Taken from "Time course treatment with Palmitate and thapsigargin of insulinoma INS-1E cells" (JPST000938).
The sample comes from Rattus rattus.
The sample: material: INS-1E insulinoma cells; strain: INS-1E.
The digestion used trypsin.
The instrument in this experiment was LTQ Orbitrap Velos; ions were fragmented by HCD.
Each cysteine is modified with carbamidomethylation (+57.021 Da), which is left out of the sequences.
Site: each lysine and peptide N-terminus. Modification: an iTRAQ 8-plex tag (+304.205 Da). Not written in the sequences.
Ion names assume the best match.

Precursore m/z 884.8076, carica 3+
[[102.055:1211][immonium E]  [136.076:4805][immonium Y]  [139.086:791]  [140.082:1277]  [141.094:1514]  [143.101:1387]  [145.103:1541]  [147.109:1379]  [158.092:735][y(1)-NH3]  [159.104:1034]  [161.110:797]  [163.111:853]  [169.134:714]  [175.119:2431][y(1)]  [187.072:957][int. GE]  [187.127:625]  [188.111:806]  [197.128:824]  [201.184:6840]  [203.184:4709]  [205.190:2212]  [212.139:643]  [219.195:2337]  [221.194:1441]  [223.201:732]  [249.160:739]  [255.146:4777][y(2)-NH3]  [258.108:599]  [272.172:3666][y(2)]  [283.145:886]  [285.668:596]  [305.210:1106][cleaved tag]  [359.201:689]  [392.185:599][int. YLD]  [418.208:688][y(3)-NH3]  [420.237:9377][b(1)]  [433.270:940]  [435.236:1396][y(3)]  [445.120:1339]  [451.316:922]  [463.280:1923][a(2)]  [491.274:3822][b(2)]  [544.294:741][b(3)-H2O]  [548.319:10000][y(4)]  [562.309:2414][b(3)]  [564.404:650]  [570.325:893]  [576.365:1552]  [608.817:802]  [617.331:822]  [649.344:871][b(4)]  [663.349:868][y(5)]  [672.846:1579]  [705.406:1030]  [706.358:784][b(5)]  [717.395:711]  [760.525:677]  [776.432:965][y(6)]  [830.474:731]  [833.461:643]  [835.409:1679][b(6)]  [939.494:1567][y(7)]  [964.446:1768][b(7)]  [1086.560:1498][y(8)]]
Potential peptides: {"DAASGEEIGKFYLDLYPR": "99%"}
Modifications: only the fixed ones; Error: -1.8 ppm; Cleavages seen: 15 of 17; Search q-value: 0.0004; Source protein: Thimet oligopeptidase (Thop1, P24155); Neutral mass: 2651.401 Da; Order not fixed by the main ion series: I8-K10